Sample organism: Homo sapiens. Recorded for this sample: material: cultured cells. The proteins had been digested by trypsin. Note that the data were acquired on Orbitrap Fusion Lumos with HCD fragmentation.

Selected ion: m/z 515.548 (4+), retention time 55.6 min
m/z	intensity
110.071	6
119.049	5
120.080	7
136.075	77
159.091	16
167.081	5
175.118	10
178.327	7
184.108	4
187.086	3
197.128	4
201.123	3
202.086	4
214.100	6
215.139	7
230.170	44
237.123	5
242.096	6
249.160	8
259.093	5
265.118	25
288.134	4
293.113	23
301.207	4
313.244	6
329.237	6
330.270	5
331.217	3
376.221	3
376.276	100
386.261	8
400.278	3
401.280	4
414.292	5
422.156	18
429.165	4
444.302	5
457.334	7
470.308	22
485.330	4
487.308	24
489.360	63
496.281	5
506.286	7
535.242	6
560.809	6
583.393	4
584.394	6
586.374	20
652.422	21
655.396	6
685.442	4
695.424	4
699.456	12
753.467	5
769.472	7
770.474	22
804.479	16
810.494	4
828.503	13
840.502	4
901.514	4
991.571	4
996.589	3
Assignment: YEEIVK[TMT6plex]EVSTYIK[TMT6plex], near certain
Formula: C90[13C]8H157N17[15N]2O28
Matched intensity: 61%
Bonds covered: 10 of 12
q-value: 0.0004
Measured neutral mass: 2058.163 Da
Order not fixed by the main ion series: Y1-E2, V5-K6
Marked peaks: y1 (376.28) | y2 (489.36) | y3 (652.42) | y4 (753.47) | y5 (840.50) | b2 (293.11) | b3 (422.16) | b4 (535.24) | b6 (991.57) | b7++ (560.81) | a2 (265.12) | internal EE (259.09) | internal VK[TMT6plex] (457.33) | internal K[TMT6plex]E (487.31) | internal VK[TMT6plex]E (586.37) | internal VK[TMT6plex]EV (685.44) | internal EIVK[TMT6plex] (699.46) | immonium Y (136.08) | tag ion (230.17)